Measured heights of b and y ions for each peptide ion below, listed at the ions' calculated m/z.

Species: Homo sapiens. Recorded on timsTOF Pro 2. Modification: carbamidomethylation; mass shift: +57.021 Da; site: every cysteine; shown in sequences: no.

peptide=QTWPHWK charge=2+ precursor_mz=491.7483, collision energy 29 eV
333.192[676] y2
470.251[999] y3
567.304[586] y4
753.383[541] y5
836.384[360] b6
854.431[781] y6

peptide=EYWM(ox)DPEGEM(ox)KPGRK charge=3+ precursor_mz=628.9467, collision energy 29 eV
457.288[737] y4
459.745[625] y8²⁺
572.793[780] y10²⁺
626.228[353] b4
630.306[972] y11²⁺
703.824[769] y12²⁺
796.863[999] y13²⁺
918.483[582] y8

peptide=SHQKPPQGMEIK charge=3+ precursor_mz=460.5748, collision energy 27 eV
225.098[604] b2
402.212[318] b7²⁺
450.236[999] y8²⁺
481.252[563] b4
560.764[574] b10²⁺
577.301[466] y5
578.305[589] b5
578.313[681] y10²⁺
617.306[697] b11²⁺
705.360[722] y6
802.413[379] y7
803.416[866] b7
899.466[271] y8
1155.619[574] y10

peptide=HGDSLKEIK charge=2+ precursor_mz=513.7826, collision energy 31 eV
260.197[267] y2
310.115[739] b3
510.231[739] b5
638.326[390] b6
717.451[958] y6
767.368[520] b7
832.477[999] y7
880.452[588] b8
889.499[540] y8

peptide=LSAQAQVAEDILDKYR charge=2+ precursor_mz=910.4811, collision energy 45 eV
338.182[360] y2
400.219[254] b4
466.277[832] y3
471.256[193] b5
581.304[421] y4
599.315[370] b6
694.388[407] y5
698.383[487] b7
769.420[356] b8
807.472[999] y6
922.499[334] y7
1051.542[556] y8
1122.579[309] y9
1221.647[370] y10
1349.706[374] y11
1420.743[341] y12

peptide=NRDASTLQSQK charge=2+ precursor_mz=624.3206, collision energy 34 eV
362.203[618] y3
386.178[999] b3
490.262[906] y4
544.247[748] b5
645.295[404] b6
704.394[530] y6
758.379[335] b7
862.463[251] y8
886.438[511] b8
973.470[279] b9
977.490[534] y9
1101.528[418] b10

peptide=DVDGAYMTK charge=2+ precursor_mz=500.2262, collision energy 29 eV
248.160[165] y2
330.130[139] b3
379.201[110] y3
458.188[134] b5
542.264[257] y4
613.301[158] y5
670.323[424] y6
752.292[131] b7
785.350[999] y7
884.418[178] y8

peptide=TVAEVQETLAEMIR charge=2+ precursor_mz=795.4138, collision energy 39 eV
272.160[644] b3
288.203[443] y2
401.203[695] b4
419.243[577] y3
500.271[598] b5
619.323[999] y5
628.330[314] b6
732.407[422] y6
757.373[258] b7
833.455[602] y7
858.420[335] b8
962.498[628] y8
971.504[350] b9
1090.556[283] y9
1171.584[366] b11
1189.625[556] y10
1302.625[366] b12
1318.667[211] y11
1389.704[360] y12

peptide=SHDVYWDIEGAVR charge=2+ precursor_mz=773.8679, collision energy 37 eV
225.098[471] b2
340.125[692] b3
439.194[999] b4
602.257[581] b5
644.373[303] y6
759.400[442] y7
788.336[410] b6
945.479[512] y8
1108.542[336] y9
1145.490[311] b9
1207.611[610] y10
1273.548[233] b11
1322.638[303] y11

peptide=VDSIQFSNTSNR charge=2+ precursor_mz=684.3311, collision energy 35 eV
678.317[809] y6
825.385[999] y7
953.444[591] y8
992.468[918] b9
1153.560[510] y10

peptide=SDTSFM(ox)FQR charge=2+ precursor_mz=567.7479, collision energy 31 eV
450.246[999] y3
597.281[924] y4
744.350[574] y5
831.382[895] y6
932.429[820] y7

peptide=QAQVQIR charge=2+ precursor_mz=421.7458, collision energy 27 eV
288.203[688] y2
416.262[659] y3
427.230[398] b4
515.330[991] y4
643.389[999] y5
714.426[713] y6

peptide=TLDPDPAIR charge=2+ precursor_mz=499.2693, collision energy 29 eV
330.166[567] b3
456.293[794] y4
571.320[446] y5
668.373[999] y6
783.400[695] y7
896.484[578] y8

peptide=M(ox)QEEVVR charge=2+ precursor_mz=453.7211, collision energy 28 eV
274.187[307] y2
276.101[315] b2
373.256[424] y3
502.298[999] y4
631.341[790] y5
759.400[622] y6